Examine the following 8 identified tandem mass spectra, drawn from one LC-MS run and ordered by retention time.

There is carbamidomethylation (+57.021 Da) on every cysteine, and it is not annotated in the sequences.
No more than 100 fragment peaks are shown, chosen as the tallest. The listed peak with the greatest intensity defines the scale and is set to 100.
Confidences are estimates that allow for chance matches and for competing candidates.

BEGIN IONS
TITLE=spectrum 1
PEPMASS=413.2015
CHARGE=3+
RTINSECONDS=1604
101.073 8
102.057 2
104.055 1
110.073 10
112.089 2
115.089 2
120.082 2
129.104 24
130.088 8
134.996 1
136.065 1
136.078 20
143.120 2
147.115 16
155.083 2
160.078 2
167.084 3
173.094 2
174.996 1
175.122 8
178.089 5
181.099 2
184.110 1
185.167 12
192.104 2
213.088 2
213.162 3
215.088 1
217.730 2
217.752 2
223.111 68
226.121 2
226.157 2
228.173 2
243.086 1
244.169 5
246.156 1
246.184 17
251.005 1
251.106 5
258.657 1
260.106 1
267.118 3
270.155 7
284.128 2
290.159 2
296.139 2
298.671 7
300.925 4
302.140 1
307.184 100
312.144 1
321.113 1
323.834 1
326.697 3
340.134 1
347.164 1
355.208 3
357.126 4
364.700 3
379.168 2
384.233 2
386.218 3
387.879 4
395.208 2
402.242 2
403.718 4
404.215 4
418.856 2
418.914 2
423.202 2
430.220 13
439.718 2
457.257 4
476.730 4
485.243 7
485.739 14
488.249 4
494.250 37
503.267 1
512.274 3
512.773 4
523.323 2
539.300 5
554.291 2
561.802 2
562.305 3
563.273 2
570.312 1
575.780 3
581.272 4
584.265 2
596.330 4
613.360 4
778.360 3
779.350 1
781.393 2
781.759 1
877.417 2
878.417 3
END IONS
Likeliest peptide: SYQMDPANRR
Est. probability: 0.99
Other candidates: none found
Bonds covered: 7 of 9; Stretches of unproven order: A7-R9
Peak identities:
101.073: immonium Q
104.055: immonium M
112.089: immonium R-NH3
136.078: immonium Y
175.122: y1
213.088: int(DP)
223.111: a2
251.106: b2
258.657: y4++
284.128: int(DPA)
298.671: y5-NH3++
307.184: y5++
364.700: y6++
379.168: b3
430.220: y7++
485.243: y8-H2O++
485.739: y8-NH3++
494.250: y8++
575.780: y9++
596.330: y5-NH3
613.360: y5

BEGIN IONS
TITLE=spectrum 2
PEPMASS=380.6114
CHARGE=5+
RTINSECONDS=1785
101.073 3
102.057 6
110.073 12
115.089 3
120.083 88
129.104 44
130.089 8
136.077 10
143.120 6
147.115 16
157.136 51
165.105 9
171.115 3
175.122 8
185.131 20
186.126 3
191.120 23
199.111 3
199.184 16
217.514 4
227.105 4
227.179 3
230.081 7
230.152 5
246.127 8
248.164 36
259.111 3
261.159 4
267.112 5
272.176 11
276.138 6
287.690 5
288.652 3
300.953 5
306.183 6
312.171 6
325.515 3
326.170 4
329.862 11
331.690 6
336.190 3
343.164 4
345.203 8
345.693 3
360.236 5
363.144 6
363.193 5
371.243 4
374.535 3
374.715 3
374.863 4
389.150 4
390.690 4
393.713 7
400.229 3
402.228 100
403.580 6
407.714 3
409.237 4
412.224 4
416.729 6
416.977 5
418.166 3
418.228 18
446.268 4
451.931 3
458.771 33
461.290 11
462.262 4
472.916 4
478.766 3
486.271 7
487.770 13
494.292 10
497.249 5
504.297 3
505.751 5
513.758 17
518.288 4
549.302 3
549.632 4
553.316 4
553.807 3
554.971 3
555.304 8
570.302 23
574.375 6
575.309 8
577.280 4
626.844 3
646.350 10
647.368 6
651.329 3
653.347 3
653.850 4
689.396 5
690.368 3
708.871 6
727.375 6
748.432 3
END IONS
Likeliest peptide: AFQAEHKLPETGKVDTK
Est. probability: 0.99
Other candidates: none found
Bonds covered: 8 of 16; Stretches of unproven order: A1-Q3, A4-L8, P9-E10, G12-K13
Peak identities:
101.073: immonium Q
102.057: immonium E
110.073: immonium H
120.083: immonium F
129.104: y1-H2O
130.089: y1-NH3
147.115: y1
191.120: a2
230.152: y2-H2O
248.164: y2
325.515: y9+++
363.193: y3
374.715: y7++
418.228: b11+++
462.262: y4
478.766: y9-H2O++
487.770: y9++
518.288: y14+++
748.432: y7

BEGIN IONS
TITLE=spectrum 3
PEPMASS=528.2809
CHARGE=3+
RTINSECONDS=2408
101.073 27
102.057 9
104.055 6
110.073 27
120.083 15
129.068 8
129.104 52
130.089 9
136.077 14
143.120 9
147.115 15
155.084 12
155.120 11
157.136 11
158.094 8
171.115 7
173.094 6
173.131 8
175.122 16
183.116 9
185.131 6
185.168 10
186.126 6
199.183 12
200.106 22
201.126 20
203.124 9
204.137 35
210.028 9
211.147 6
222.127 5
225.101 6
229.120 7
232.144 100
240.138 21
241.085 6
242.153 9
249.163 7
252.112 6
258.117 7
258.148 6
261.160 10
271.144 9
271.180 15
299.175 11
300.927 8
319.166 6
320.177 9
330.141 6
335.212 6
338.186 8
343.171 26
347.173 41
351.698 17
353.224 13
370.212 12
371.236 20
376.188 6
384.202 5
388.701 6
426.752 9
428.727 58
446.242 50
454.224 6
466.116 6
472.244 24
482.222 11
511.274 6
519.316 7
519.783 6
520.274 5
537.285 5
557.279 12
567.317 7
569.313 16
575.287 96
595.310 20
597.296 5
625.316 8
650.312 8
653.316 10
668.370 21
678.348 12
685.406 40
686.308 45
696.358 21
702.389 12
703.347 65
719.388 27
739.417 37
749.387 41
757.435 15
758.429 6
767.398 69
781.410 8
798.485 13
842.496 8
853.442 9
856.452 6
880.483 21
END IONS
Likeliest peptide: VMNHLTAIQEVDGR
Est. probability: 0.99
Other candidates: none found
Bonds covered: 10 of 13; Stretches of unproven order: V1-H4
Peak identities:
101.073: immonium Q
102.057: immonium E
104.055: immonium M
110.073: immonium H
155.084: int(TA-H2O)
157.136: int(AI-CO)
158.094: y1-NH3
173.094: int(TA)
175.122: y1
185.131: int(AI)
201.126: int(EV-CO)
203.124: a2
229.120: int(EV)
232.144: y2
242.153: int(IQ)
252.112: int(NH)
343.171: y6-H2O++
347.173: y3
384.202: b7++
446.242: y4
482.222: b4
557.279: y5-H2O
567.317: a5
575.287: y5
595.310: b5
678.348: b6-H2O
696.358: b6
703.347: y6
749.387: b7-H2O
767.398: b7
880.483: b8

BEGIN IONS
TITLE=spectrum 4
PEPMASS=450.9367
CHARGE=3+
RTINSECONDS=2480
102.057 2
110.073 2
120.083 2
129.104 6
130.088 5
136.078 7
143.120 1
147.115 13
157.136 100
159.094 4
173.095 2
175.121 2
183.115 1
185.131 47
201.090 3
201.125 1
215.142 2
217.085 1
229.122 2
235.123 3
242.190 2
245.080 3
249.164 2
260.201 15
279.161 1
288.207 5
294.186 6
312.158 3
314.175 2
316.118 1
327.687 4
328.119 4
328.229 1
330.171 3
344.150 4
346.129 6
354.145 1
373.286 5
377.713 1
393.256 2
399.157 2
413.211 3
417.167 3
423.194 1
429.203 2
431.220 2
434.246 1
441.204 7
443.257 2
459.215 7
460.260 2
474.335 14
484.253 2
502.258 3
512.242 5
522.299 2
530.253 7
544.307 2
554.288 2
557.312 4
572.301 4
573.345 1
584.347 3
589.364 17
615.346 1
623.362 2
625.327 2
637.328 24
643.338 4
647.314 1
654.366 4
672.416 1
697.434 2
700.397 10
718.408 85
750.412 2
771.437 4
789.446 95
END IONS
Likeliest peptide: KQIDVIPPGDIR
Est. probability: 0.90
Other candidates: none found
Bonds covered: 6 of 11; Stretches of unproven order: K1-V5, G9-D10
Peak identities:
120.083: b2-H2O++
175.121: y1
279.161: y5++
288.207: y2
327.687: y6++
460.260: y4
557.312: y5
584.347: b5
654.366: y6
697.434: b6

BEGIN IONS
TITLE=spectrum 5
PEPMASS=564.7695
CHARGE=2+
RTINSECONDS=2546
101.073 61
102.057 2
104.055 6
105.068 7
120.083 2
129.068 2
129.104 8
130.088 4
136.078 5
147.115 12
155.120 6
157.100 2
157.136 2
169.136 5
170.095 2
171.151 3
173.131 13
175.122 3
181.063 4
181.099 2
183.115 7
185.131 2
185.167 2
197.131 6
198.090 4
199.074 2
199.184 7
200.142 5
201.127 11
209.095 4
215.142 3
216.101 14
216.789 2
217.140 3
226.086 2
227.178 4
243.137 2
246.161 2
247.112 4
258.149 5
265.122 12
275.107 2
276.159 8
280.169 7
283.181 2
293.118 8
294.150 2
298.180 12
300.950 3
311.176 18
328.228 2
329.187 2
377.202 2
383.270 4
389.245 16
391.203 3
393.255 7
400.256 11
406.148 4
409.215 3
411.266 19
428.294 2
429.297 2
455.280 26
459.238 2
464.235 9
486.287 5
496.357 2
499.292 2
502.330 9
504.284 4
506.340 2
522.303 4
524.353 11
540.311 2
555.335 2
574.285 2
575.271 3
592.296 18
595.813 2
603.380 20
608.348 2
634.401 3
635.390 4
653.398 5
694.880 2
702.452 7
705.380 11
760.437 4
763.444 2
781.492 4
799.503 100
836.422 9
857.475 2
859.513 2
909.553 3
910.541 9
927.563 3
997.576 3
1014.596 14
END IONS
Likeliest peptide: EYMIQSMAR
Est. probability: 0.90
Other candidates: none found
Bonds covered: 7 of 8; Stretches of unproven order: E1-Y2
Peak identities:
101.073: immonium Q
102.057: a1
104.055: immonium M
136.078: immonium Y
175.122: y1
246.161: y2
265.122: a2
275.107: b2-H2O
293.118: b2
377.202: y3
406.148: b3-H2O
464.235: y4
574.285: y5-H2O
575.271: y5-NH3
592.296: y5
705.380: y6
836.422: y7

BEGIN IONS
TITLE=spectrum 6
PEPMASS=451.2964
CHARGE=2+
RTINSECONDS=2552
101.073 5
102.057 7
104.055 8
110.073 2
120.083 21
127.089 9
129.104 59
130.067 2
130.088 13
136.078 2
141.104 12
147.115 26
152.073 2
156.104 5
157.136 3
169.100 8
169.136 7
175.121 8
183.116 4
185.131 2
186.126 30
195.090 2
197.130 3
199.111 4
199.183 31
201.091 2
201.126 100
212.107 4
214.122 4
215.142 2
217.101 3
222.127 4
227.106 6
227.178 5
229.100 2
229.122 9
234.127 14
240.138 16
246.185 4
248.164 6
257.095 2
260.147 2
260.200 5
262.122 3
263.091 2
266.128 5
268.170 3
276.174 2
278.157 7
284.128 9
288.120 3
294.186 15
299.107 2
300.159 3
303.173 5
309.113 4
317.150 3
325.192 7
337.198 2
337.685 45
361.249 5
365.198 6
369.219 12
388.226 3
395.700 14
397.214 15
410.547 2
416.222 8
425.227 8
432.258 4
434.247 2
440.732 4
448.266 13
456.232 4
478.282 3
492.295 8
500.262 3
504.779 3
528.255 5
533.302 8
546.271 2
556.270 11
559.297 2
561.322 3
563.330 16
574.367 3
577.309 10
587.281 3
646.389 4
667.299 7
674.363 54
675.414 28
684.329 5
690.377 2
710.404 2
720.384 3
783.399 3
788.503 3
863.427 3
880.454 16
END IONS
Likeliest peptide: LITTNVLK
Est. probability: 0.90
Other candidates: none found
Bonds covered: 5 of 7; Stretches of unproven order: T4-V6
Peak identities:
129.104: y1-H2O
130.088: y1-NH3
147.115: y1
199.183: a2
227.178: b2
260.200: y2
574.367: y5
675.414: y6
788.503: y7

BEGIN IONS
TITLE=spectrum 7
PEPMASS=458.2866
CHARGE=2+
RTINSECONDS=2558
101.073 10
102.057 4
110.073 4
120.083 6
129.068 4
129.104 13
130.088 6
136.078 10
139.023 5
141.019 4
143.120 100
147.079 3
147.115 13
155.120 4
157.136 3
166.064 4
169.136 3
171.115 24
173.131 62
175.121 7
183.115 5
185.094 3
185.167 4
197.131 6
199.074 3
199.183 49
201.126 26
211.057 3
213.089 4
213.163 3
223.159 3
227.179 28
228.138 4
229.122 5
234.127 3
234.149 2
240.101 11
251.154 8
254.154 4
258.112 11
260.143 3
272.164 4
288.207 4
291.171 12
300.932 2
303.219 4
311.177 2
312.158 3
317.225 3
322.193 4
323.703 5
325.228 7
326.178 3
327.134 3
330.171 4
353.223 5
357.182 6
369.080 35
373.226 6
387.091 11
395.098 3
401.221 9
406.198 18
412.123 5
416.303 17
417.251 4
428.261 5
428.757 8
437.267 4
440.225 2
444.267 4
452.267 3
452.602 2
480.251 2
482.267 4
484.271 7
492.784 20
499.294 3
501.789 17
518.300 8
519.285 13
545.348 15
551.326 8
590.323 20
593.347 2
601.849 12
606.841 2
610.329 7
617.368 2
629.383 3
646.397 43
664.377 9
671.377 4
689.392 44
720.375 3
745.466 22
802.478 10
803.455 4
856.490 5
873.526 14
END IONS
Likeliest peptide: ILVAIDGSK
Est. probability: 0.99
Other candidates: none found
Bonds covered: 8 of 8; Stretches of unproven order: none
Peak identities:
129.104: y1-H2O
130.088: y1-NH3
147.115: y1
199.183: a2
227.179: b2
234.149: y2
260.143: y5++
291.171: y3
357.182: int(AIDG)
406.198: y4
519.285: y5
590.323: y6
671.377: y7-H2O
689.392: y7
802.478: y8
Likely also present: GLTVEQVTELRK, charge 3, m/z 458.27; its peaks: b2 171.115, b3 272.164, y2 303.219, y3 416.303, y4 545.348, y5 646.397, y6 745.466, y7 873.526

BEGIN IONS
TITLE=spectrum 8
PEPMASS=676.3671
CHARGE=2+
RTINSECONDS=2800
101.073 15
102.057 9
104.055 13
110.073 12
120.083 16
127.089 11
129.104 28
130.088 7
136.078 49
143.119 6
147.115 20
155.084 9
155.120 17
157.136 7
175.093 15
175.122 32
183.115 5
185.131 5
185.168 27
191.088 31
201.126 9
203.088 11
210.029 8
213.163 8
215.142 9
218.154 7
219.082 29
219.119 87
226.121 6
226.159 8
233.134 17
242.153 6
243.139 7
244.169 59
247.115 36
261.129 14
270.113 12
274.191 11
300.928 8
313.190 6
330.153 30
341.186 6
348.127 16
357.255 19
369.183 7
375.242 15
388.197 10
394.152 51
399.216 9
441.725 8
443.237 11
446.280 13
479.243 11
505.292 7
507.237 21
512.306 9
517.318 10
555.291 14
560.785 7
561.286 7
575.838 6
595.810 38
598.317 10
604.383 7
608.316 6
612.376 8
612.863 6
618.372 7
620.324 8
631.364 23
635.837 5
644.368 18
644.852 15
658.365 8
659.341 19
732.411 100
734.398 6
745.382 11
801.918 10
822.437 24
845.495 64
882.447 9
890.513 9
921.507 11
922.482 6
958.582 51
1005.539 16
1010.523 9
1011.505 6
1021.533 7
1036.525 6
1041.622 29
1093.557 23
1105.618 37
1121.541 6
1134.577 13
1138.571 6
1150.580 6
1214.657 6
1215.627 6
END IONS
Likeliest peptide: M[Oxidation]VM[Oxidation]LLTNAASIR
Est. probability: 0.99
Other candidates: none found
Bonds covered: 9 of 11; Stretches of unproven order: M1-V2, S10-I11
Peak identities:
104.055: immonium M
175.122: y1
183.115: b2-CH4SO
219.119: a2
247.115: b2
330.153: b3-CH4SO
375.242: y3
394.152: b3
443.237: b4-CH4SO
446.280: y4
479.243: a4
507.237: b4
517.318: y5
620.324: b5
631.364: y6
644.368: parent-CH4SO++
732.411: y7
845.495: y8
958.582: y9
1041.622: y10-CH4SO
1105.618: y10

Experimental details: Proteolysis: trypsin. Tandem mass spectra were obtained on Q Exactive HF-X by means of HCD fragmentation.